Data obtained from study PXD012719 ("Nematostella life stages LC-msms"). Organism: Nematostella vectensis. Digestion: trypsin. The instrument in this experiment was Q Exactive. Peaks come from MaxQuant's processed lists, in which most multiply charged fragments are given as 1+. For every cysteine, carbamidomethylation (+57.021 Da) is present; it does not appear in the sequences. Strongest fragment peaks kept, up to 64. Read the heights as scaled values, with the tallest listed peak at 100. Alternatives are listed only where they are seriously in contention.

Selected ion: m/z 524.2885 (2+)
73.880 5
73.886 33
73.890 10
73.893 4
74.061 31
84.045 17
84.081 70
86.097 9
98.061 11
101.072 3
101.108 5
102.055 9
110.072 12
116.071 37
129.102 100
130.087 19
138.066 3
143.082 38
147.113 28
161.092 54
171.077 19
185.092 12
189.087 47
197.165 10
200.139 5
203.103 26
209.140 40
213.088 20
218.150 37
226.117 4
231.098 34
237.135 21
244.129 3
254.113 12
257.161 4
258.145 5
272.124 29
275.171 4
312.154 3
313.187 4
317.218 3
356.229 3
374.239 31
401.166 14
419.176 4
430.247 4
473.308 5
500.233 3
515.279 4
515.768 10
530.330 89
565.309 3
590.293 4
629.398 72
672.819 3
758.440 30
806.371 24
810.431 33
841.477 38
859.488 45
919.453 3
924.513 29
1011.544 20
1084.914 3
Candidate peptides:
1. STTEVGVGVAK: firm
Modified residues: none
Mass error: +1.6 ppm
Matched intensity: 69%
Backbone bonds with an ion: 9 of 10
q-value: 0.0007
Protein's organism: Nematostella vectensis
Measured neutral mass: 1046.562 Da
Interpreted peaks:
74.061: imm T
84.045: imm E-H2O
84.081: imm K-NH3
101.108: imm K
102.055: imm E
129.102: y1-H2O
130.087: y1-NH3
147.113: y1
161.092: a2
171.077: b2-H2O
185.092: TT-H2O internal
189.087: b2
200.139: y2-H2O
203.103: TT internal
213.088: TE-H2O internal
218.150: y2
231.098: TE internal
272.124: b3-H2O
313.187: VGVG internal
317.218: y3
356.229: y4-H2O
374.239: y4
401.166: b4-H2O
419.176: b4
430.247: y9(2+)
473.308: y5
500.233: b5-H2O
515.279: parent-H2O(2+)
530.330: y6
629.398: y7
758.440: y8
841.477: y9-H2O
859.488: y9